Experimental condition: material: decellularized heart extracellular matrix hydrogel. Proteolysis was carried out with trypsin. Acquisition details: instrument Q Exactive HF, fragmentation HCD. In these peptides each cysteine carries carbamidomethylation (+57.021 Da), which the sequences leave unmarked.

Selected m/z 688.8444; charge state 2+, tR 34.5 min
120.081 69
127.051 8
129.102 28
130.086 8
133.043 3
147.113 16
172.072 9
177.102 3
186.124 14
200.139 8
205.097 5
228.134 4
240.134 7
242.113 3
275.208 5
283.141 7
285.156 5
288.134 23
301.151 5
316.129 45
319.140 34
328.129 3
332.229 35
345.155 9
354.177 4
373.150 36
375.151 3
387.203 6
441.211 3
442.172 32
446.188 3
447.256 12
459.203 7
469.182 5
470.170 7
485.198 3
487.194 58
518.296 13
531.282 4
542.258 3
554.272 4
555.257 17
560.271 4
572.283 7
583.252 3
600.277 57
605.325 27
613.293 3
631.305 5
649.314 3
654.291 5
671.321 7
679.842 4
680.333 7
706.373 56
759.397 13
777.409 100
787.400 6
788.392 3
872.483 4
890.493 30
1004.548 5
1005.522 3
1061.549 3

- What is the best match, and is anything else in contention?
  {"[-17.0265]-QGFGNIATSADGKK": "99%"}

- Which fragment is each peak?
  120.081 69 imm. F
127.051 8 ?
129.102 28 y1-H2O
130.086 8 y1-NH3
133.043 3 ?
147.113 16 y1
172.072 9 GN internal
177.102 3 GF-CO internal
186.124 14 GK internal
200.139 8 NI-CO internal
205.097 5 GF internal
228.134 4 NI internal
240.134 7 ?
242.113 3 ?
275.208 5 y2
283.141 7 ?
285.156 5 GNI internal
288.134 23 a3
301.151 5 DGK internal
316.129 45 b3
319.140 34 FGN internal
328.129 3 ?
332.229 35 y3
345.155 9 a4
354.177 4 ?
373.150 36 b4
375.151 3 TSAD internal
387.203 6 ?
441.211 3 ?
442.172 32 ?
446.188 3 ?
447.256 12 y4
459.203 7 ?
469.182 5 b5-H2O
470.170 7 b5-NH3
485.198 3 ?
487.194 58 b5
518.296 13 y5
531.282 4 y11++
542.258 3 ?
554.272 4 ?
555.257 17 ?
560.271 4 ?
572.283 7 a6
583.252 3 b6-NH3
600.277 57 b6
605.325 27 y6
613.293 3 ?
631.305 5 ?
649.314 3 ?
654.291 5 b7-NH3
671.321 7 b7
679.842 4 p-H2O++
680.333 7 p-NH3++
706.373 56 y7
759.397 13 y8-H2O
777.409 100 y8
787.400 6 ?
788.392 3 ?
872.483 4 y9-H2O
890.493 30 y9
1004.548 5 ?
1005.522 3 ?
1061.549 3 y11

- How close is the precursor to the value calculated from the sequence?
  Referenced to the computed m/z of 688.8439, the error is +0.8 ppm.